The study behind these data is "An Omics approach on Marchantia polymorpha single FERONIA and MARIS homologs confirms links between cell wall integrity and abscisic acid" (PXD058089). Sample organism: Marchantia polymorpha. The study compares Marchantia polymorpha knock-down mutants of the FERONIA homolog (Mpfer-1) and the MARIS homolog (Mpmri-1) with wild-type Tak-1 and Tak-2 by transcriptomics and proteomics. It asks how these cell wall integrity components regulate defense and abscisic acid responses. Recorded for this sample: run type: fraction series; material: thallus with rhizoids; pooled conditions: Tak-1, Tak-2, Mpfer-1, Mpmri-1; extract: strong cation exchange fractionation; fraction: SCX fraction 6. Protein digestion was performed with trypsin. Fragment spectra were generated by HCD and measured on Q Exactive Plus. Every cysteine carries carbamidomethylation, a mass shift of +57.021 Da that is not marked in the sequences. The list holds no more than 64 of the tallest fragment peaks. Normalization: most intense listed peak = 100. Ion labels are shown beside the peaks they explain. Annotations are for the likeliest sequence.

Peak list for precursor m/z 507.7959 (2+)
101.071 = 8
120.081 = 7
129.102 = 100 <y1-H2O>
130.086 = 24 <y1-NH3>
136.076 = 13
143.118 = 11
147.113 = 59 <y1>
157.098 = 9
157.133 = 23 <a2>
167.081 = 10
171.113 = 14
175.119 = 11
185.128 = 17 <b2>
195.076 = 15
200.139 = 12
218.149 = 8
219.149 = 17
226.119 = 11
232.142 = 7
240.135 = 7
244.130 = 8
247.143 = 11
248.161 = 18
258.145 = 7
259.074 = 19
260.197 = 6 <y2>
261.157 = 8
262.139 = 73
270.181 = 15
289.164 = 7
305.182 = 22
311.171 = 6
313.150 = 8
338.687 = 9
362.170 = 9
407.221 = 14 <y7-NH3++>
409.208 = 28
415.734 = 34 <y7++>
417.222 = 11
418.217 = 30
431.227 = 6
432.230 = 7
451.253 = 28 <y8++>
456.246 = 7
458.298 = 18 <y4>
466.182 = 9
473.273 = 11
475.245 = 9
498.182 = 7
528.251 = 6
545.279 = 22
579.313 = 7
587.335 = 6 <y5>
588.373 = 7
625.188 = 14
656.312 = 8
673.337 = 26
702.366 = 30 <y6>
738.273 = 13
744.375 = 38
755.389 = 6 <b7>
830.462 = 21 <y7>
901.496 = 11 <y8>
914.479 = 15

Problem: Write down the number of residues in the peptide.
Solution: Its length is 9 residues.

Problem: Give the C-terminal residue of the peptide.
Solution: K (lysine).

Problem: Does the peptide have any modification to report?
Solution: No modification to report.

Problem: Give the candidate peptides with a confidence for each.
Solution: LAKDEPTLK
Probability: 99%

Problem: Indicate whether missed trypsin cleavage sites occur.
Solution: Missed cleavages: 1; C-terminal to K3.

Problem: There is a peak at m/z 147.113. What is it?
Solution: The peak at m/z 147.113 is y1: the last residue (K), charge 1+.